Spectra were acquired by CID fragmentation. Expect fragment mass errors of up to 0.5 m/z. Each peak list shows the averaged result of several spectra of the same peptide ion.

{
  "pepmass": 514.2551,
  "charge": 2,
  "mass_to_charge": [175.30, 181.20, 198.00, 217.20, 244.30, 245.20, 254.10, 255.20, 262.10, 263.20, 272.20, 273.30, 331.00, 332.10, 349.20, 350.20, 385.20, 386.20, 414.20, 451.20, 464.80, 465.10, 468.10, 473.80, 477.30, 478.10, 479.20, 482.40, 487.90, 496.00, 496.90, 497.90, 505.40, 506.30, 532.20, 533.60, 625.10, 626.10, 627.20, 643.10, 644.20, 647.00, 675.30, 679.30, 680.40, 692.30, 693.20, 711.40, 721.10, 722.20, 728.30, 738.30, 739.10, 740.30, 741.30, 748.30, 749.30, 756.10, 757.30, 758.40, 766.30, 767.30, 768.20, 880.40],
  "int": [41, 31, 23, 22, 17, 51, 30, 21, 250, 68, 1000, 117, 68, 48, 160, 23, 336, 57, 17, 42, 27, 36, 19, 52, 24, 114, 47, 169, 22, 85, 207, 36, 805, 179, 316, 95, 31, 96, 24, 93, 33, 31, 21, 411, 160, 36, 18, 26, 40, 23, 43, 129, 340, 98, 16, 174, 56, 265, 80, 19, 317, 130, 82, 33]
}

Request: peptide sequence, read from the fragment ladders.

The precursor at m/z 514.2551 with charge 2+ has a neutral mass of 1026.496 Da.

The y series goes from the C-terminus, and its starting value is water plus a proton (19.018):
y2 272.20: +253.18 = possibly P + R (order not shown)
y3 385.20: +113.00 = L/I
y4 532.20: +147.00 = F
y5 679.30: +147.10 = F
y6 766.30: +87.00 = S
y7 880.40: +114.10 = N
Going from the last y ion to the whole peptide (MH+): 147.10 = possibly F, or M(+15.99)

Here is the b series, read from the N-terminus and starting from a proton (1.007):
b2 262.10: +261.09 = possibly F + N, or M(+15.99) + N (order not shown)
b3 349.20: +87.10 = S
b4 496.00: +146.80 = F
b5 643.10: +147.10 = F
b6 756.10: +113.00 = L/I
Remainder from the last b ion to MH+ minus water: 253.39 = possibly P + R (order not shown)

What the steps support is [147.10]NSFFL[253.18]; they leave the rest open. Each L may be isoleucine.

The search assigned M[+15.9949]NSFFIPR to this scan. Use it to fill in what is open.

M[+15.9949] accounts for the 147.10 gap (calc. 147.035).
PR accounts for the 253.18 gap (calc. 253.154).
The peptide's calculated mass is 1026.496 Da.

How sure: firm
Ions assigned: {"254.10": "y2-H2O+", "262.10": "b2+", "272.20": "y2+", "331.00": "b3-H2O+", "349.20": "b3+", "350.20": "b3+ isotope", "385.20": "y3+", "386.20": "y3+ isotope", "478.10": "b4-H2O+", "496.00": "b4+", "505.40": "parent-H2O++", "532.20": "y4+", "625.10": "b5-H2O+", "626.10": "b5-NH3+", "627.20": "b5-NH3+ isotope", "643.10": "b5+", "644.20": "b5+ isotope", "679.30": "y5+", "680.40": "y5+ isotope", "738.30": "b6-H2O+", "748.30": "y6-H2O+", "756.10": "b6+", "766.30": "y6+", "767.30": "y6+ isotope", "880.40": "y7+"}